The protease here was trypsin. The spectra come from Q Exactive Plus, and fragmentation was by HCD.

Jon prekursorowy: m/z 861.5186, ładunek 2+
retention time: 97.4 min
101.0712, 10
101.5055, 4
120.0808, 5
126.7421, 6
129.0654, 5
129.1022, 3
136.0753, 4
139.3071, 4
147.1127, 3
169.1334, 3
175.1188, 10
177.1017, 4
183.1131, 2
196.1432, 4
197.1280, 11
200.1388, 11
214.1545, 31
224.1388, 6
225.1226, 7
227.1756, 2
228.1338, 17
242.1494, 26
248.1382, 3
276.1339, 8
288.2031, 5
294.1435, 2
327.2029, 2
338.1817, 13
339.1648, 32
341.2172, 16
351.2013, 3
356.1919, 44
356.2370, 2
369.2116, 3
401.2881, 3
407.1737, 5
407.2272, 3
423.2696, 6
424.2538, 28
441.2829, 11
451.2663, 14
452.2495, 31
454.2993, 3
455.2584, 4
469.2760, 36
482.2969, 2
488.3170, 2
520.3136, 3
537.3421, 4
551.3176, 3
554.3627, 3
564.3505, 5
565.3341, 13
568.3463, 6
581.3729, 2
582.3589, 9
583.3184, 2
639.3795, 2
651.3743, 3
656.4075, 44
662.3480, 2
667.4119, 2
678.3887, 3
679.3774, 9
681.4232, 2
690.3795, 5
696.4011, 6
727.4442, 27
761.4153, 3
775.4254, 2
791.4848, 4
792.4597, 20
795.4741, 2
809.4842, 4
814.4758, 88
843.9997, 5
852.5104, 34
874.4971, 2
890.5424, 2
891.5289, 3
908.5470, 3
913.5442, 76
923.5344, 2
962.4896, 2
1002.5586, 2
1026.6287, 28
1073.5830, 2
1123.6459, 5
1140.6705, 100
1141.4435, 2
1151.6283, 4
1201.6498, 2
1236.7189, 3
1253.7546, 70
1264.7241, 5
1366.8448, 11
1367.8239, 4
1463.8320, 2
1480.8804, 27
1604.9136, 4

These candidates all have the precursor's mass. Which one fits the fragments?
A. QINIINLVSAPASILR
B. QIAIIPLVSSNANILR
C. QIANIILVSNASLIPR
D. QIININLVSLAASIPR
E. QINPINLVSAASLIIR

A: QINIINLVSAPASILR. In terms of matched b and y ions, the counts are 20 for A, 5 for B, 4 for C, 15 for D and 7 for E.

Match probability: 99%
Peak identities: y1 = 175.1188; y2 = 288.2031; y3 = 401.2881; y4 = 488.3170; y6 = 656.4075; y7 = 727.4442; y8 = 814.4758; y9 = 913.5442; y10 = 1026.6287; y11 = 1140.6705; y12 = 1253.7546; y13 = 1366.8448; y14 = 1480.8804; b2 = 242.1494; b3 = 356.1919; b4 = 469.2760; b5 = 582.3589; b6 = 696.4011; b7 = 809.4842; b8 = 908.5470; y6-NH3 = 639.3795; y11-NH3 = 1123.6459; y12-NH3 = 1236.7189; b2-H2O = 224.1388; b2-NH3 = 225.1226; b3-H2O = 338.1817; b3-NH3 = 339.1648; b4-H2O = 451.2663; b4-NH3 = 452.2495; b5-H2O = 564.3505; b5-NH3 = 565.3341; b6-H2O = 678.3887; b6-NH3 = 679.3774; b7-NH3 = 792.4597; b8-H2O = 890.5424; b8-NH3 = 891.5289; a1 = 101.0712; a2 = 214.1545; a4 = 441.2829; a5 = 554.3627; precursor-H2O++ = 852.5104; internal IN-CO = 200.1388; internal II = 227.1756; internal IN = 228.1338; internal NLV = 327.2029; internal INI = 341.2172; internal PASI = 369.2116; internal INII = 454.2993; internal NIIN = 455.2584; internal PASIL = 482.2969